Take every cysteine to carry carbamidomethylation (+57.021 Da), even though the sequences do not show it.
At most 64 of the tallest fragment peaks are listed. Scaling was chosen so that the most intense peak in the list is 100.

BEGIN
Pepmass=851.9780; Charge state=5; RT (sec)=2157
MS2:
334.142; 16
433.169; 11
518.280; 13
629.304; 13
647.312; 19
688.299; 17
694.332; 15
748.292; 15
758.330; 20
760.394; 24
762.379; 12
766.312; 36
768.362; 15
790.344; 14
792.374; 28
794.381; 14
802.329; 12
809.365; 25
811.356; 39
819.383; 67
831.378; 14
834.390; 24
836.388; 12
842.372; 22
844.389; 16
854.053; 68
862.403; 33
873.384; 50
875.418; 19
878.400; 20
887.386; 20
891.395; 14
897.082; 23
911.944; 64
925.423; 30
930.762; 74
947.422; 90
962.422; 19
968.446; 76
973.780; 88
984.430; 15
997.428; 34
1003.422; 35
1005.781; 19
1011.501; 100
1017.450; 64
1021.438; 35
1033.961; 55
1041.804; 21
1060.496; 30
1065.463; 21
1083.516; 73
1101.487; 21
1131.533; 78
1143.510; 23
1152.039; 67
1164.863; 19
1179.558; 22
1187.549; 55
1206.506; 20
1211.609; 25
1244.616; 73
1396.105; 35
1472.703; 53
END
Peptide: SVM[Oxidation]PM[Oxidation]TSPSANAMETEADAHVEDVHNFNTVHNIEEELK
Reliability: 90%
Modified residues: oxidation on M3 and oxidation on M5
Theoretical neutral mass: 4254.8780 Da
Precursor error: -5.7 ppm
Share of listed intensity explained: 48%
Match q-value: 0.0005
Protein match: Uncharacterized protein (PPAR00522_LOCUS21770, A0A7S0VLS2)
Location: 374-411
Precursor neutral mass: 4254.854 Da
Residues whose order the peaks leave open: S1-M3, P4-S7, P8-A10, N11-A12, A17-D18, V21-D23, H25-N26, F27-N28, T29-V30, H31-N32, E35-K38
What each peak is:
mz,ion
518.280,y4
647.312,y5
760.394,y6
1011.501,y8
1211.609,y10
1472.703,y12
862.403,y14(2+)
911.944,y15(2+)
1083.516,y18(2+)
1152.039,y19(2+)
768.362,y19(3+)
1187.549,y20(2+)
854.053,y22(3+)
897.082,y23(3+)
930.762,y24(3+)
973.780,y25(3+)
1017.450,y26(3+)
334.142,b3
766.312,b7
1021.438,b10
1206.506,b12
629.304,y5-H2O
1143.510,y19-NH3(2+)
748.292,b7-H2O
1003.422,b10-H2O
433.169,int PM[Oxidation]TS

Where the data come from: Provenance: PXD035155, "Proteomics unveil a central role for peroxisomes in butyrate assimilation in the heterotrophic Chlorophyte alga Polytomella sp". The biological source of the sample is Polytomella sp. SAG 198.80. The sample: strain: SAG 198.80; material: cells; medium: HAP medium with acetate (1 gC/L); time: exponential growth phase. The protease here was trypsin. For these measurements the instrument was Q Exactive HF.